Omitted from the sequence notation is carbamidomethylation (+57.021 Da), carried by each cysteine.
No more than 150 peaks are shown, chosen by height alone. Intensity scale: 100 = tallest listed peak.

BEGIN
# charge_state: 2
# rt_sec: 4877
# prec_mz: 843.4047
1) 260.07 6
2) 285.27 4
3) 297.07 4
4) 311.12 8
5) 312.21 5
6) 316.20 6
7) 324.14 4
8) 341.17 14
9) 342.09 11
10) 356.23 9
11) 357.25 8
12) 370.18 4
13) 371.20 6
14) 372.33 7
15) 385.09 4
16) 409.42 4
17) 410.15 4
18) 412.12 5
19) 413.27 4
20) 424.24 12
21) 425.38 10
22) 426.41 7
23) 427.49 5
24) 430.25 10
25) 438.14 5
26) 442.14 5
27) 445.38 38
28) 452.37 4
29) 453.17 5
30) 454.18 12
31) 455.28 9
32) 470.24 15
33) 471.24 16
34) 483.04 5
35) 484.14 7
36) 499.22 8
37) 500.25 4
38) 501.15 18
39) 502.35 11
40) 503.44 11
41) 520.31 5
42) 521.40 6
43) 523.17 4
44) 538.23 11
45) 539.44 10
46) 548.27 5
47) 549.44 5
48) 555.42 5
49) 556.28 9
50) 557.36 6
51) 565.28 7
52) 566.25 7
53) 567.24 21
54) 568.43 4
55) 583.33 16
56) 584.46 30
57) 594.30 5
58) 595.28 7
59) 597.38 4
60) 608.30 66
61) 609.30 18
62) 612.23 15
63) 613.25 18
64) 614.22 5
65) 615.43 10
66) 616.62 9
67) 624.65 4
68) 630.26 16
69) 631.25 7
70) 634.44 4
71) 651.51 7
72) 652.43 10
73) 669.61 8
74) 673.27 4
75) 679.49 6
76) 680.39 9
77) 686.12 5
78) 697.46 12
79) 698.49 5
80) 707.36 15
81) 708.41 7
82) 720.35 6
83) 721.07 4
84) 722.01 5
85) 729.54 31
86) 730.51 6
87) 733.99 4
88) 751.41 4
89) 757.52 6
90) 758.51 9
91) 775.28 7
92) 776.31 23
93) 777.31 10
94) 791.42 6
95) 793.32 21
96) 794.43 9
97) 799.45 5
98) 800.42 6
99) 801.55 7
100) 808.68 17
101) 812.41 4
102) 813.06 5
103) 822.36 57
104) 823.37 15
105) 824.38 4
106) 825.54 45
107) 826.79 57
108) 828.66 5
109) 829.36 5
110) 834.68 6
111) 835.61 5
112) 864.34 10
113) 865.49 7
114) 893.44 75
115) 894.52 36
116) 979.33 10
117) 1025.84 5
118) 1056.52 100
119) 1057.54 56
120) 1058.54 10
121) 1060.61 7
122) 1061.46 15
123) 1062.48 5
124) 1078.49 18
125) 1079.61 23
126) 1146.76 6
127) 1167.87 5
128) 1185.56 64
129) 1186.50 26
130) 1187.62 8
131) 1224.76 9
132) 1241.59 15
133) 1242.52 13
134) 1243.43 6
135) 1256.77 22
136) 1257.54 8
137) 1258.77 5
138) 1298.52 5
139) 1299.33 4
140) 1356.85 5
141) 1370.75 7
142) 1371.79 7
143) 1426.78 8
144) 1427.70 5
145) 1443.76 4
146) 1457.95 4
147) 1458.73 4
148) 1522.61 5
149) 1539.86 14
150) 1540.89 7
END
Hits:
  DLSNAEYADVYGQLK [almost certain]
Mods: none; Formula: C74H112N18O27; Backbone bonds with an ion: 11 of 14; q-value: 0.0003; Protein's organism: Thermaerobacillus caldiproteolyticus; Measured neutral mass: 1684.795 Da; Stretches of unproven order: D1-L2, Q13-K15
What each peak is: 445.38 [y4] | 608.30 [y5] | 707.36 [y6] | 822.36 [y7] | 893.44 [y8] | 1056.52 [y9] | 1185.56 [y10] | 729.54 [y13++] | 316.20 [b3] | 430.25 [b4] | 501.15 [b5] | 630.26 [b6] | 793.32 [b7] | 864.34 [b8] | 979.33 [b9] | 1078.49 [b10] | 1241.59 [b11] | 1298.52 [b12] | 371.20 [y3-NH3] | 584.46 [y10-H2O++] | 412.12 [b4-H2O] | 484.14 [b5-NH3] | 612.23 [b6-H2O] | 613.25 [b6-NH3] | 775.28 [b7-H2O] | 776.31 [b7-NH3] | 1061.46 [b10-NH3] | 1522.61 [b14-NH3] | 609.30 [y5 iso1] | 614.22 [b6-NH3 iso1] | 631.25 [b6 iso1] | 708.41 [y6 iso1] | 777.31 [b7-NH3 iso1] | 794.43 [b7 iso1] | 823.37 [y7 iso1] | 865.49 [b8 iso1] | 894.52 [y8 iso1] | 1057.54 [y9 iso1] | 1062.48 [b10-NH3 iso1] | 1186.50 [y10 iso1] | 1242.52 [b11 iso1] | 1299.33 [b12 iso1]

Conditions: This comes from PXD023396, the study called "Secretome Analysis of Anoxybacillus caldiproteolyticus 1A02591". The sample derives from Thermaerobacillus caldiproteolyticus. Culture supernatant after 12 h at 55°C in casein medium; proteins precipitated with TCA/acetone, denatured in guanidine-HCl, reduced, alkylated, trypsin digested, ZipTip C18 desalted; LC-MS/MS on LTQ Orbitrap Elite. Conditions of this sample: strain: 1A02591; material: culture supernatant (secretome); medium: casein medium (0.3% casein, 0.2% yeast extract, artificial seawater, pH 7.5); time: 12 h growth at 55°C; extract: TCA/acetone precipitated proteins, trypsin digest; genome: JAEILW000000000. Cleavage enzyme: trypsin. Spectra were recorded on LTQ Orbitrap Elite using CID fragmentation. Low-resolution MS/MS; allow 0.5 m/z on fragment masses.